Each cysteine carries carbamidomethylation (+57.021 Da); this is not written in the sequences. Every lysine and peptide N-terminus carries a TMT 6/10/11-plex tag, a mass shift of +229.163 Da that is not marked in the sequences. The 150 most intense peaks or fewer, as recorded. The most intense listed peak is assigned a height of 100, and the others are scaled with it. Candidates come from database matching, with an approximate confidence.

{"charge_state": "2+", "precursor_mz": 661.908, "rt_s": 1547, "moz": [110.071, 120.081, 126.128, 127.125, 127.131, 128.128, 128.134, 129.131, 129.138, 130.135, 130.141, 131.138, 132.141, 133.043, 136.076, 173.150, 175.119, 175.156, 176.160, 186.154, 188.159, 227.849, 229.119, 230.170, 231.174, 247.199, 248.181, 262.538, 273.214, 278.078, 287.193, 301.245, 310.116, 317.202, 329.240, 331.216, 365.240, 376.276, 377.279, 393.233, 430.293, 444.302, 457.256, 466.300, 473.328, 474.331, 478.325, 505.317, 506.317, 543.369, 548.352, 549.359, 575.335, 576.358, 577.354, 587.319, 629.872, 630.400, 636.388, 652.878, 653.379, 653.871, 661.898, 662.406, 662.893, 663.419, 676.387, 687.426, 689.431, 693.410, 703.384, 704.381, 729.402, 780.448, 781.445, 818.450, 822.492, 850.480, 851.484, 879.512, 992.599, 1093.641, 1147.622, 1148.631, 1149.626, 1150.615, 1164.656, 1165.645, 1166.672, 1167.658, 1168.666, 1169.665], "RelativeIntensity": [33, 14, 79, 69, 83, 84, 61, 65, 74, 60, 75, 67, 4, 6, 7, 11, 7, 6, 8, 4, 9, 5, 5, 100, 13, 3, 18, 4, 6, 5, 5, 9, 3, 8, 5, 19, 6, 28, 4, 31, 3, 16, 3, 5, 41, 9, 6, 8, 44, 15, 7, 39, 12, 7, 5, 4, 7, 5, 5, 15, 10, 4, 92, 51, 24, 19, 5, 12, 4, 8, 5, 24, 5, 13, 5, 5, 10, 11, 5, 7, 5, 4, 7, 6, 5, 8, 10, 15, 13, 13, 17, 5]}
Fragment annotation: 126.128 reporter ion, 127.125 reporter ion, 127.131 reporter ion, 128.128 reporter ion, 128.134 reporter ion, 129.131 reporter ion, 129.138 reporter ion, 130.135 reporter ion, 130.141 reporter ion, 131.138 reporter ion, 132.141 reporter ion M+1, 136.076 Imm-Y, 230.170 intact tag, 231.174 intact tag M+1, 331.216 b1, 376.276 y1, 377.279 y1 M+1, 444.302 b2, 473.328 y2, 474.331 y2 M+1, 543.369 b3, 630.400 b4, 636.388 y3, 676.387 y4-NH3, 687.426 b5, 693.410 y4, 780.448 y5, 781.445 y5 M+1, 822.492 a6, 850.480 b6, 851.484 b6 M+1, 879.512 y6, 992.599 y7
Rank 1: TLVSGYPK
Match confidence: firm
Formula: C56[13C]8H105N11[15N]2O16 | Monoisotopic mass: 1321.8011 Da | Bond coverage: 7 of 7 | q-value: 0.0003 | Protein match: Hemopexin (HPX, P02790) | Protein positions: 336-343 | Taxon: Homo sapiens | Neutral mass: 1321.801 Da | Termini: one end was not made by the enzyme

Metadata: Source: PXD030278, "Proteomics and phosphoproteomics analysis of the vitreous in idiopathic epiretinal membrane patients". The sample originates from Homo sapiens. Recorded for this sample: material: vitreous humor. Enzymatic digestion was performed using trypsin. Spectra from Orbitrap Exploris 480, fragmentation method HCD.